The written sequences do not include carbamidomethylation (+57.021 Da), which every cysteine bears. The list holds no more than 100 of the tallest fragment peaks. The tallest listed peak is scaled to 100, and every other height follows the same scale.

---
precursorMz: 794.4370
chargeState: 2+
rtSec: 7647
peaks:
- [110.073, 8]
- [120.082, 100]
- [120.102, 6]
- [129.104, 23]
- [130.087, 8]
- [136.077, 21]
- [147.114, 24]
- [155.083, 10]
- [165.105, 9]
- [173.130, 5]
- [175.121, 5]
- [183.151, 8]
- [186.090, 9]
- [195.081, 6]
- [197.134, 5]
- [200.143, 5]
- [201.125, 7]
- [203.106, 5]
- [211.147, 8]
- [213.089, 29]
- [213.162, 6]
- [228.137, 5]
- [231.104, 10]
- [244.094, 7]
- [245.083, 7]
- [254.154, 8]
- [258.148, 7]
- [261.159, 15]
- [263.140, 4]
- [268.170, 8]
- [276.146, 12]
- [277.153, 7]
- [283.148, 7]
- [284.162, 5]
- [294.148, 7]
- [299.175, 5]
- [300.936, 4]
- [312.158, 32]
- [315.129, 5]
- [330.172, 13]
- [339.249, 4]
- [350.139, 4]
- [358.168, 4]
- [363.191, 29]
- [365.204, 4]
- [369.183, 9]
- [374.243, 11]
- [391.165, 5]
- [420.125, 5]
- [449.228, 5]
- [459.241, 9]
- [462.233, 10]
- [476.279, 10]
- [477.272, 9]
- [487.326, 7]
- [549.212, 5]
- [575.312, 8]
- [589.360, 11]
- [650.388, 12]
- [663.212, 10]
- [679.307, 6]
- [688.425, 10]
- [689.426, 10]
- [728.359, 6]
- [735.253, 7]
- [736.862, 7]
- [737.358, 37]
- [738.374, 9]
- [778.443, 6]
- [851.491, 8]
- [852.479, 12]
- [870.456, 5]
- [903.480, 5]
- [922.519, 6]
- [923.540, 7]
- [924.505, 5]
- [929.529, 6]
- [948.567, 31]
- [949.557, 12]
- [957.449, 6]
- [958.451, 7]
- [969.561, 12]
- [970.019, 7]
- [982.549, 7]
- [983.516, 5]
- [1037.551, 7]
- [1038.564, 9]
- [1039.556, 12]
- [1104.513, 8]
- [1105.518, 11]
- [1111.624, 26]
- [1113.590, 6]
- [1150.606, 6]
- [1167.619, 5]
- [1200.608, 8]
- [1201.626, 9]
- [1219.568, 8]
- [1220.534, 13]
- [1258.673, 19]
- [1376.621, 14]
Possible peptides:
1. ETVFYGLQYILNK (very strong)
Chemical formula: C76H114N16O21; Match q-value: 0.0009; Protein's organism: Homo sapiens; Neutral mass: 1586.859 Da; Order not shown by the fragments: E1-T2, G6-L7
Assignments: Imm-F 120.082, b3-H2O 312.158, y8 948.567, b2-H2O 213.089, y9 1111.624, y1 147.114, y1-H2O 129.104, Imm-Y 136.077, y10 1258.673, y2 261.159, b3 330.172, y5 650.388, y3 374.243, b2 231.104, y1-NH3 130.087, y4 487.326, y6 778.443, b6-H2O 679.307, int. GLQ 299.175, a2 203.106

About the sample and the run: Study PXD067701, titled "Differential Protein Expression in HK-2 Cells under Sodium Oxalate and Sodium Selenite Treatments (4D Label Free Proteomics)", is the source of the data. The sample derives from Homo sapiens. Recorded for this sample: strain: HK-2; material: cells. The digestion used trypsin. Tandem mass spectra were obtained on Q Exactive by means of HCD fragmentation.